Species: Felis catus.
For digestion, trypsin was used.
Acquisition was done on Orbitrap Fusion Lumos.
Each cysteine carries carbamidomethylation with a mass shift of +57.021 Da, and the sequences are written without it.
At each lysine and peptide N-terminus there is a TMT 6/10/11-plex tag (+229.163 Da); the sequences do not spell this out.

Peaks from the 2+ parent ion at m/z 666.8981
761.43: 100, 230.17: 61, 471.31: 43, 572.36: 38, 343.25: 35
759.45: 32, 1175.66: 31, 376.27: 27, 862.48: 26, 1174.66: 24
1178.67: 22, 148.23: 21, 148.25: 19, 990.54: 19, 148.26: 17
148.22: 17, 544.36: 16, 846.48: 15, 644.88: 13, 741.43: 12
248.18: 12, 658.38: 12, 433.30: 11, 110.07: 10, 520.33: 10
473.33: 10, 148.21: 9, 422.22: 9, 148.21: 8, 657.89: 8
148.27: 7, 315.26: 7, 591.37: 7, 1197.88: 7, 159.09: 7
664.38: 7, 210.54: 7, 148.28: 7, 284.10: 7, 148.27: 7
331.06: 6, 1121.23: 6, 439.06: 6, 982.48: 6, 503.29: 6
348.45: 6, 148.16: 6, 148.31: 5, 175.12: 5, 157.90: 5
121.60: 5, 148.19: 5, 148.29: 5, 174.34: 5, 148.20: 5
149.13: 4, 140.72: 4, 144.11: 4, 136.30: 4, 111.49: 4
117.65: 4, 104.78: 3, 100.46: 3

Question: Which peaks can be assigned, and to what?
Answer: 230.17 (tag ion) | 315.26 (a(1)) | 343.25 (b(1)) | 376.27 (y(1)) | 471.31 (b(2)) | 520.33 (y(3)) | 544.36 (a(3)) | 572.36 (b(3)) | 657.89 (parent-18^2+) | 658.38 (parent-17^2+) | 664.38 (y(5)) | 761.43 (y(6)) | 862.48 (y(7)) | 990.54 (y(8))

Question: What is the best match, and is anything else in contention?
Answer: LQTPGSGSK
Chance of being right: 98%
Could also be: -